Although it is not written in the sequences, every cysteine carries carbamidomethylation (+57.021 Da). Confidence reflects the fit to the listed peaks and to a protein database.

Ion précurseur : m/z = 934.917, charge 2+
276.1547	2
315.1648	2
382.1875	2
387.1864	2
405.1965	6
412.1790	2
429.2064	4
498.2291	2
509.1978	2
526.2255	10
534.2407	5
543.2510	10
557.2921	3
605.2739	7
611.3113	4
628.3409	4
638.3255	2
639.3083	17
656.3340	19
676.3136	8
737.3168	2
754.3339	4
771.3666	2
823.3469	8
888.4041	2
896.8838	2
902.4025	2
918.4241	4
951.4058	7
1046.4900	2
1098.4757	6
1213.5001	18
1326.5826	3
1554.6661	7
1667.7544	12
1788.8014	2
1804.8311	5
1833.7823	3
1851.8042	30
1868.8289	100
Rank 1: SNLNNIDFQM[Oxidation]AAEEEK, 0.99
Modifications: oxidation on M10; Theoretical neutral mass: 1867.8258 Da; Intensity explained: 82%; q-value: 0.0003; Measured neutral mass: 1867.819 Da
Labelled peaks:
276.1547: y2
405.1965: y3
534.2407: y4
605.2739: y5
676.3136: y6
823.3469: y7
951.4058: y8
1098.4757: y9
1213.5001: y10
1326.5826: y11
1554.6661: y13
1667.7544: y14
315.1648: b3
429.2064: b4
543.2510: b5
656.3340: b6
771.3666: b7
918.4241: b8
1046.4900: b9
387.1864: y3-H2O
412.1790: b4-NH3
526.2255: b5-NH3
638.3255: b6-H2O
639.3083: b6-NH3
754.3339: b7-NH3
628.3409: a6
1868.8289: parent

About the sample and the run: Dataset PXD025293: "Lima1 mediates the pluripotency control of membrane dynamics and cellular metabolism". Sample species: Mus musculus. Recorded for this sample: treatment: proximity-dependent biotinylation of Lima1 interactors; extract: anti-biotin antibody enrichment of biotinylated peptides. enzyme=trypsin. What were the spectra measured on? timsTOF Pro. Charge deconvolution was applied to those fragments whose charge was readable.